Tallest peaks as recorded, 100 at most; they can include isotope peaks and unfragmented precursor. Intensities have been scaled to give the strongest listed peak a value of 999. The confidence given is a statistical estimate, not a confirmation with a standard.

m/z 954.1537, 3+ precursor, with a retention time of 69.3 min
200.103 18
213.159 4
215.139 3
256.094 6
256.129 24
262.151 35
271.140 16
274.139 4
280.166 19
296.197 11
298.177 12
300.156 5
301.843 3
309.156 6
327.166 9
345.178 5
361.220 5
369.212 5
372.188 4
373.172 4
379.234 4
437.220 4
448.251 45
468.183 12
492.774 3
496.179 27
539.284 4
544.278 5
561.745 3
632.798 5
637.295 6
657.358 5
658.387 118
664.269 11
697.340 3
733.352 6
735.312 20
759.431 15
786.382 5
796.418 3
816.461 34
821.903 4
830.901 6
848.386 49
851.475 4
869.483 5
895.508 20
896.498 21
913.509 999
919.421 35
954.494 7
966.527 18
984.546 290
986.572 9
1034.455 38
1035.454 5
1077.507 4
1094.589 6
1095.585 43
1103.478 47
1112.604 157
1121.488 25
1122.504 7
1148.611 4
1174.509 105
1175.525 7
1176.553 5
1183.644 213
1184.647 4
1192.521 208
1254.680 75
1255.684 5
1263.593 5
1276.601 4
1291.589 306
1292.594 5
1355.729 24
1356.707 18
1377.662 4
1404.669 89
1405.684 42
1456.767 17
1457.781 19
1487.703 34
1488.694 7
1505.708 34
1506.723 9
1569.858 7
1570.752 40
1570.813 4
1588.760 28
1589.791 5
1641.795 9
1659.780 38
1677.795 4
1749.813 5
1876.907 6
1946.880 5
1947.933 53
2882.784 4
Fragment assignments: 200.10 (internal-AQ), 213.16 (internal-VL), 215.14 (internal-LT), 256.13 (internal-PGT), 262.15 (y2), 271.14 (internal-AAQ), 274.14 (internal-TTA), 280.17 (internal-PIS-H2O), 298.18 (internal-PIS), 300.16 (internal-LAD), 327.17 (internal-APGT), 345.18 (internal-TTAA), 361.22 (y3), 369.21 (internal-GTPI), 372.19 (internal-TAAQ), 373.17 (internal-DSAV), 448.25 (y4), 468.18 (a5), 492.77 (y10++), 496.18 (b5), 539.28 (internal-PAALAD), 637.30 (b14-H2O++), 658.39 (y6), 664.27 (b7), 735.31 (b8), 759.43 (y7), 816.46 (y8), 848.39 (b9), 895.51 (y9-H2O), 913.51 (y9), 919.42 (b10), 966.53 (y10-H2O), 984.55 (y10), 1034.46 (b11), 1035.45 (b11 13C), 1094.59 (y11-H2O), 1095.59 (y11-NH3), 1103.48 (b12-H2O), 1112.60 (y11), 1121.49 (b12), 1174.51 (b13-H2O), 1183.64 (y12), 1184.65 (y12 13C), 1192.52 (b13), 1254.68 (y13), 1255.68 (y13 13C), 1263.59 (a14), 1291.59 (b14), 1292.59 (b14 13C), 1355.73 (y14), 1404.67 (b15), 1405.68 (b15 13C), 1456.77 (y15), 1457.78 (y15 13C), 1487.70 (b16-H2O), 1488.69 (b16-H2O 13C), 1505.71 (b16), 1506.72 (b16 13C), 1569.86 (y16), 1588.76 (b17-H2O), 1659.78 (b18-H2O), 1677.80 (b18), 1876.91 (b20), 1947.93 (b21)
Best match: DAGDHPAALADSAVLTTAAQAPGTPISVSR [0.99]
Formula: C121H198N36O44 | Calculated monoisotopic mass: 2859.4363 Da | Precursor mass error: +1.1 ppm | Matched intensity: 93% | Bonds covered: 22 of 29 | Source protein: SEC7 domain-containing protein (SMACR_03809, A0A8S9A345) | Taxon: Sordaria macrospora | Stretches of unproven order: D1-H5, P6-A7, P25-I26, S29-R30

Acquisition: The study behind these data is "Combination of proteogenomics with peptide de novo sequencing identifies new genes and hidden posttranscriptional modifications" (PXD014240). The sample was sourced from Sordaria macrospora. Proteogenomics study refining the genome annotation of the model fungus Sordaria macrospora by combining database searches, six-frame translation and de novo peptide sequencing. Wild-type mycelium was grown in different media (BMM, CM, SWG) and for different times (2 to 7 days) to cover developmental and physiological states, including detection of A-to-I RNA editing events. Sample details: strain: R19027 (wild type); genotype: wild type; genome: PRJNA391581; material: mycelium; time: 7 days; medium: BMM liquid medium; method: trypsin digestion, pH 8. Protein digestion was performed with trypsin.